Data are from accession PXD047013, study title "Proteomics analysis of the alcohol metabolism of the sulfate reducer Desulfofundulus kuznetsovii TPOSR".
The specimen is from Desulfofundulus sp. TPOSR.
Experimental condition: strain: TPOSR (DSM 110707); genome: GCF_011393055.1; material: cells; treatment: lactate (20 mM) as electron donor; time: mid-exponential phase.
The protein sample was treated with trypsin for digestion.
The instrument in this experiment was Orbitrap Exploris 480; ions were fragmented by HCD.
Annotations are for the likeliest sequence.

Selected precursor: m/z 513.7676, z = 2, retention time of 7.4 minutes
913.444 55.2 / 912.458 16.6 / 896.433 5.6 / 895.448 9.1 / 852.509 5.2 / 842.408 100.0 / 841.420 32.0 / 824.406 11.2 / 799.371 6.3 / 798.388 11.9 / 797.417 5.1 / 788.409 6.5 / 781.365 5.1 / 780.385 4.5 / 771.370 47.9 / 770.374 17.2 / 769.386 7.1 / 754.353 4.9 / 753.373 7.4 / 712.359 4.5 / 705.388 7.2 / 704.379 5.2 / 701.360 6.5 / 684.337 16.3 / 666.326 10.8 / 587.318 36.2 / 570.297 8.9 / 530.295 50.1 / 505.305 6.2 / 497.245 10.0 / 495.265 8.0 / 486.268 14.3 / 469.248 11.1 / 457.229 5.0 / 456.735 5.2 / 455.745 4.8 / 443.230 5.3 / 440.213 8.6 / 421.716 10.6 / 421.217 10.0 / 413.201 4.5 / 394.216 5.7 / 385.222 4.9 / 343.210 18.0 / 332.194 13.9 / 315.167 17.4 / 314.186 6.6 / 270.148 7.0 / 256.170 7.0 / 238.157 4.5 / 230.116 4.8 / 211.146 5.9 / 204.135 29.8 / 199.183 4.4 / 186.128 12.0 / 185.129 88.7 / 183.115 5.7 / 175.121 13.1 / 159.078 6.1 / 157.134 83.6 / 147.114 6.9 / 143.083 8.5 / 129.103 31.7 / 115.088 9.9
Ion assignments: y9 at 842.408 | b2 at 185.129 | a2 at 157.134 | y10 at 913.444 | y5 at 530.295 | y8 at 771.370 | y6 at 587.318 | y1-H2O at 129.103 | y2 at 204.135 | y3-NH3 at 315.167 | y7 at 684.337 | y3 at 332.194 | y9-H2O at 824.406 | y7-H2O at 666.326 | b6 at 497.245 | internal AA-CO at 115.088 | y10-H2O at 895.448 | y6-NH3 at 570.297 | b5 at 440.213 | internal AA at 143.083 | y8-H2O at 753.373 | b3 at 256.170 | y1 at 147.114 | y3-H2O at 314.186 | internal AS at 159.078 | y10-NH3 at 896.433 | y10²⁺ at 457.229 | y8-NH3 at 754.353 | internal TQ at 230.116 | y9-NH3²⁺ at 413.201 | b3-H2O at 238.157
Ranking:
1) LAASN(-nh3)GPTQGK (75%)
Neutral mass: 1025.521 Da